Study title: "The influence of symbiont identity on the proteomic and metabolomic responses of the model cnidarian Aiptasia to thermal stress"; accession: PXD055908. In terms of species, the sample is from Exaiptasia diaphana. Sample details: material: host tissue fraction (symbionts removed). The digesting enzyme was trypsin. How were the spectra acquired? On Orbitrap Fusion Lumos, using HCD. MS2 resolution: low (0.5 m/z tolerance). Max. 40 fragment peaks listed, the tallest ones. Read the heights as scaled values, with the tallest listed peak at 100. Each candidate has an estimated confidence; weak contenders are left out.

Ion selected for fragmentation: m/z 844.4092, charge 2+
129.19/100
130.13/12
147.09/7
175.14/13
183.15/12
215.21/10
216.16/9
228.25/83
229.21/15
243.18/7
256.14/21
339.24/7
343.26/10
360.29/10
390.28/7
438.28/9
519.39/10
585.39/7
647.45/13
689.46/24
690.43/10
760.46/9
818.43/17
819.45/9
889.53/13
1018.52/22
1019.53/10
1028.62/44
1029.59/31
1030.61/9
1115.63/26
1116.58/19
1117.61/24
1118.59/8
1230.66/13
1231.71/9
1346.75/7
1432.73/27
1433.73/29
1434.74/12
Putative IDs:
* [+57.0215]-VVSDDSPIEGLEQSR: 0.60
Ion assignments: 129.19 a1, 228.25 a2, 1028.62 y9, 1029.59 y9 13C, 1433.73 y13 13C, 1432.73 y13, 1115.63 y10, 689.46 y6, 256.14 b2, 1116.58 y10 13C, 818.43 y7, 1230.66 y11, 175.14 y1, 343.26 b3, 519.39 y4, 690.43 y6 13C, 1231.71 y11 13C, 819.45 y7 13C, 585.39 b11(2+), 390.28 y3